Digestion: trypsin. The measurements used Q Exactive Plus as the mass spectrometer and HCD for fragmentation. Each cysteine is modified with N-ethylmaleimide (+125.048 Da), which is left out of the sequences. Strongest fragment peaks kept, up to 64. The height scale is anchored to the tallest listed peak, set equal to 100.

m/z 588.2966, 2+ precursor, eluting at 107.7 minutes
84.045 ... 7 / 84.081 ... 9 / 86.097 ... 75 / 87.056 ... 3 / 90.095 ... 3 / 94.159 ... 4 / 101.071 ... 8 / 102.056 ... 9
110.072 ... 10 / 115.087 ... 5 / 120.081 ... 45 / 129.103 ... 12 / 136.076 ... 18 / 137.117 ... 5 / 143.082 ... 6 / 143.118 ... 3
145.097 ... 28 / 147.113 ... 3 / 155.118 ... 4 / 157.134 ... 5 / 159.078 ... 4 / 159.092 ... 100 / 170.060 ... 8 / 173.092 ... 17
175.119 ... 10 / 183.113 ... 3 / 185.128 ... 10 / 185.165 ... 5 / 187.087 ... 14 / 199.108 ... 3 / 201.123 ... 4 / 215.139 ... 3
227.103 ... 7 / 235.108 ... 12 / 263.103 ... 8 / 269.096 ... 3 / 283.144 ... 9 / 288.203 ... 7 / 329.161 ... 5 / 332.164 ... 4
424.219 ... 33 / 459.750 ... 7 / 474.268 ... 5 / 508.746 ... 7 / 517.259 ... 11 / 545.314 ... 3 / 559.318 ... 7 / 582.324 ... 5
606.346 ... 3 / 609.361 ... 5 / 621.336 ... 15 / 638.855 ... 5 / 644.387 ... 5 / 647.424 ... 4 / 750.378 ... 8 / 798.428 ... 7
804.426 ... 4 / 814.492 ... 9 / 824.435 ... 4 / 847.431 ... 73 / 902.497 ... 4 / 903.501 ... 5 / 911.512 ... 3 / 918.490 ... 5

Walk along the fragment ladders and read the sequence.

Precursor neutral mass is 1174.579 Da (m/z 588.2966, charge state 2+).

The y-ion series, read from the C-terminus, with a start of 19.018 (water plus a proton):
y1 175.119: +156.101 = R
y2 288.203: +113.084 = L/I
y(n) 474.268: +186.065 = a gap that may be W, or A + D, or E + G (this step gives no order)
y(n) 621.336: +147.068 = F
y(n) 750.378: +129.042 = E
y(n) 847.431: +97.053 = P
MH+ minus the last y ion: 328.15 = a gap (residues unknown)

Start at 1.007 (a proton) and follow the b series from the N-terminus:
b2 143.082: +142.075 = possibly A + A
b3 329.161: +186.079 = W

Combined: (142.075 Da)WPEF(186.065 Da)LR. These steps give only the mass of each gap. L = Leu or Ile.

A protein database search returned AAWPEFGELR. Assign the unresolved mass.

The gap of 142.075 is AA, calculated 142.074.
The gap of 186.065 is GE, calculated 186.064.
Calculated mass 1174.577 Da; observed 1174.579 Da.

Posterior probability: 99%
Annotation: y1 +R 175.12, y2 +L 288.20, y4 +GE 474.27, y5 +F 621.34, y6 +E 750.38, y7 +P 847.43, y7++ 424.22, y8++ +W 517.26, b2 +AA 143.08, b3 +W 329.16, y8-NH3++ 508.75, a2 115.09, PE-CO internal 199.11, PE internal 227.10, Imm-E-H2O 84.05, Imm-L/I 86.10, Imm-E 102.06, Imm-F 120.08, Imm-W 159.09